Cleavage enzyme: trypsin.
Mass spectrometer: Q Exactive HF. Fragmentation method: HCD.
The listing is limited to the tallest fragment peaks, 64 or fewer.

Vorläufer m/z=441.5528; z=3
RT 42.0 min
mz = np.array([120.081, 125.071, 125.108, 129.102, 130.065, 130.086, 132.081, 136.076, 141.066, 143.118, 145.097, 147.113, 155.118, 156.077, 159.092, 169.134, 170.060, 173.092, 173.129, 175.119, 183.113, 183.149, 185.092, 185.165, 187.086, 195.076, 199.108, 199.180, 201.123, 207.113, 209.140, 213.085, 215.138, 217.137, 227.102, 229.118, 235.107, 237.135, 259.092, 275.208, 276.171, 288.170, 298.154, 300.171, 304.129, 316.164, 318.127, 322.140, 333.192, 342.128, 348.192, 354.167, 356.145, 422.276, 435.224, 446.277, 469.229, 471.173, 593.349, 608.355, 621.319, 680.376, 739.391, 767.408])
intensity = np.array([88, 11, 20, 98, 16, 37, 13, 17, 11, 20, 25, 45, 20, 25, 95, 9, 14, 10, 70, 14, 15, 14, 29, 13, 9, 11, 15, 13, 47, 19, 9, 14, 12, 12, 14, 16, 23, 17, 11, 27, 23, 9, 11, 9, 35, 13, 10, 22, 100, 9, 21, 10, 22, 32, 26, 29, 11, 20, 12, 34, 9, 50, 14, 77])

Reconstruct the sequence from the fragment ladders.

At charge 3+, a precursor m/z of 441.5528 gives a neutral mass of 1321.637 Da.

y series, C-terminal end first, starting from the mass of water plus a proton (19.018):
y1 147.113: +128.095 = K
y2 275.208: +128.095 = K
y3 422.276: +147.068 = F
y4 608.355: +186.079 = W
y5 739.391: +131.036 = M
From the final y ion to the full peptide (MH+): 583.25 = a gap of unknown composition

From a start of one proton (1.007), the b ions read from the N-terminal end:
b2 213.085: +212.078 = a gap that may be D + P (this step gives no order)
b3 342.128: +129.043 = E
b4 471.173: +129.045 = E

The complement of y 739.391 lies 113.09 from b 471.173: L/I

Sequence with mass gaps: {212.078}EELMWFKK. L is written for L/I.

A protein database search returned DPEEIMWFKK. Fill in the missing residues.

Gap 212.078 -> DP (212.080)
Whole peptide: calculated 1321.638 Da, measured 1321.637.

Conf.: near certain
Peak labels: imm F (120.081) | y(1)-H2O (129.102) | y(1)-NH3 (130.086) | y(1) (147.113) | imm W (159.092) | a(2) (185.092) | b(2)-H2O (195.076) | b(2) (213.085) | y(2) (275.208) | b(3) (342.128) | PEE internal (356.145) | y(3) (422.276) | PEEI internal (469.229) | b(4) (471.173) | y(4) (608.355) | y(5) (739.391)